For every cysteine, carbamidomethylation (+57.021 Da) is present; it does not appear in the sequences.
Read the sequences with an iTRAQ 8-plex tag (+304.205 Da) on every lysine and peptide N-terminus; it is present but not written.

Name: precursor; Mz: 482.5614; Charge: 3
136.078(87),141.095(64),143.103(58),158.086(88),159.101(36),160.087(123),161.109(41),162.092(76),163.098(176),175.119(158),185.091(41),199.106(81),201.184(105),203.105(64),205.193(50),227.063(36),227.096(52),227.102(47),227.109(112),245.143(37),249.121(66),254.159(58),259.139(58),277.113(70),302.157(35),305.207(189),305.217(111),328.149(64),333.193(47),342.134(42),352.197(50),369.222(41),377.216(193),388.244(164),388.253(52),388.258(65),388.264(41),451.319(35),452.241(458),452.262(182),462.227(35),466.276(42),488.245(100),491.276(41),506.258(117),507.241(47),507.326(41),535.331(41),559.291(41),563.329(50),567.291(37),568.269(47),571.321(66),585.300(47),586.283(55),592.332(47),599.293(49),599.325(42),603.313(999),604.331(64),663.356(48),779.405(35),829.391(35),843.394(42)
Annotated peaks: y5 at 603.313 | b1 at 452.241 | y3 at 377.216 | y1 at 175.119 | y4 at 506.258 | y4-H2O at 488.245 | a2 at 571.321 | int. TT at 203.105 | int. PET at 328.149 | y2-NH3 at 259.139 | y5-NH3 at 586.283 | int. PE at 227.102 | y5-H2O at 585.300 | b4 at 843.394 | b2 at 599.325 | int. TT-H2O at 185.091 | y5++ at 302.157
Match: M[Oxidation]FEDPETTR
P(correct): 0.99
Theoretical neutral mass: 1444.6811 Da
Mass error: -12.9 ppm
Bond coverage: 6 of 8
From protein: Eukaryotic translation initiation factor 3 subunit E (EIF3E, A0ABI7WE45)
Location: 122-130

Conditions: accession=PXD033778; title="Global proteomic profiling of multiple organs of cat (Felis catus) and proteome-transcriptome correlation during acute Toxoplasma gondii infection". The sample is from Felis catus. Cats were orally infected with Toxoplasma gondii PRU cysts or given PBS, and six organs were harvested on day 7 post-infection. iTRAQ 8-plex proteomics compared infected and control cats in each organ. Tissue lysed in urea/thiourea, trypsin digestion, 8-plex iTRAQ labelling, SCX into 20 fractions, nanoLC on C18, TripleTOF 5600 data-dependent acquisition. Recorded for this sample: time: 7 days post-infection. Proteins were subjected to digestion with trypsin. These spectra were measured on TripleTOF 5600.